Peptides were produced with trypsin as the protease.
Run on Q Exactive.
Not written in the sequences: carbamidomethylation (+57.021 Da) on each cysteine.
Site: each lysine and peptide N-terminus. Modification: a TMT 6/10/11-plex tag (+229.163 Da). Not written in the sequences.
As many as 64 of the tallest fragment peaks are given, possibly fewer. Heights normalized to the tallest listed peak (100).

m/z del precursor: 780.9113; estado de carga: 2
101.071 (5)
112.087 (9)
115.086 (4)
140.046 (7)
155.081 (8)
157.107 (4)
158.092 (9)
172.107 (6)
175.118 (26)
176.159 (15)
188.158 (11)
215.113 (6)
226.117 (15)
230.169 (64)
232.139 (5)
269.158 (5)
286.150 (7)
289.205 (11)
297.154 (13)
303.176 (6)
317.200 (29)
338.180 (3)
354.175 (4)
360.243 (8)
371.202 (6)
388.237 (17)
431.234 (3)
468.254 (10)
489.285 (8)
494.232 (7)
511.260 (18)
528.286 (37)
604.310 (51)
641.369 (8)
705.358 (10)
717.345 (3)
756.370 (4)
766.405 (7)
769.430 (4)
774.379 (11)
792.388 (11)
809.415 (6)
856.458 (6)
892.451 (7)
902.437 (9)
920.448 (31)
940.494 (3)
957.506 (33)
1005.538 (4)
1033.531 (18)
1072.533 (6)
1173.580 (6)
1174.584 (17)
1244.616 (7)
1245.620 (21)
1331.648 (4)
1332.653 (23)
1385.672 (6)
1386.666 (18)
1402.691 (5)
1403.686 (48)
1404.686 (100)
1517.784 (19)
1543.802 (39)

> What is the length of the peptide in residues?
It contains 14 residues.

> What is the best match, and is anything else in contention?
- SATDTSQLPGAAGR, probability 0.99

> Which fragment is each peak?
101.071 -> immonium Q, 112.087 -> immonium R-NH3, 155.081 -> internal-PG, 157.107 -> y1-H2O, 158.092 -> y1-NH3, 175.118 -> y1, 215.113 -> y2-NH3, 226.117 -> internal-PGA, 230.169 -> cleaved tag, 232.139 -> y2, 286.150 -> y3-NH3, 289.205 -> a1, 297.154 -> internal-PGAA, 303.176 -> y3, 317.200 -> b1, 354.175 -> internal-PGAAG, 360.243 -> a2, 388.237 -> b2, 431.234 -> y5, 489.285 -> b3, 511.260 -> y6-NH3, 528.286 -> y6, 604.310 -> b4, 641.369 -> y7, 705.358 -> b5, 769.430 -> y8, 774.379 -> b6-H2O, 792.388 -> b6, 856.458 -> y9, 892.451 -> a7, 902.437 -> b7-H2O, 920.448 -> b7, 957.506 -> y10, 1005.538 -> a8, 1033.531 -> b8, 1072.533 -> y11, 1173.580 -> y12, 1244.616 -> y13

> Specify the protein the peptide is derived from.
Uncharacterized protein (NEMVEDRAFT_v1g202784, A7RVK8), residues 385 to 398.

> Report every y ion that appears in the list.
y1, y2, y3, y5, y6, y7, y8, y9, y10, y11, y12 and y13.